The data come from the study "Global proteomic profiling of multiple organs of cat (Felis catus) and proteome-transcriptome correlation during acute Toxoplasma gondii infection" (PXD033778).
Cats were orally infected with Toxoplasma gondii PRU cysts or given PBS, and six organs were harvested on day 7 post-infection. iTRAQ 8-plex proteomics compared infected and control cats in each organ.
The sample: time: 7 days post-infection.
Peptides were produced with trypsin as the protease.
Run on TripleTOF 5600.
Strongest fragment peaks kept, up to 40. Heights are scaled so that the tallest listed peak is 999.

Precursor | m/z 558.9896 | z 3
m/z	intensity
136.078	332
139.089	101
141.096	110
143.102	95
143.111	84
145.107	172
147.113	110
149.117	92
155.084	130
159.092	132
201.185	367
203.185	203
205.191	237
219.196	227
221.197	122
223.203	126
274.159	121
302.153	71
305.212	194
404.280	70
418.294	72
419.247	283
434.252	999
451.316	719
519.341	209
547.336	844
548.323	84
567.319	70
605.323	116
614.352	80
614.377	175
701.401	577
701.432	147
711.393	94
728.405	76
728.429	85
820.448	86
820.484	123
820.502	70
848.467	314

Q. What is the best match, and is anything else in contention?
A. (itraq8)-ELPGFVNYK(itraq8)
Reliability: 0.99
Close rivals: none found

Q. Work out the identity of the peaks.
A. 305.212 whole tag | 434.252 b(1) | 451.316 y(1) | 519.341 a(2) | 547.336 b(2) | 614.377 y(2) | 701.401 b(4) | 711.393 y(3)-NH3 | 820.484 a(5) | 848.467 b(5)

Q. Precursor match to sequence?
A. theoretical_mz=558.9940; error=-7.9 ppm.

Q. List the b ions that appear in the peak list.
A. b1, b2, b4 and b5.

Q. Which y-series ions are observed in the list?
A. y1 and y2.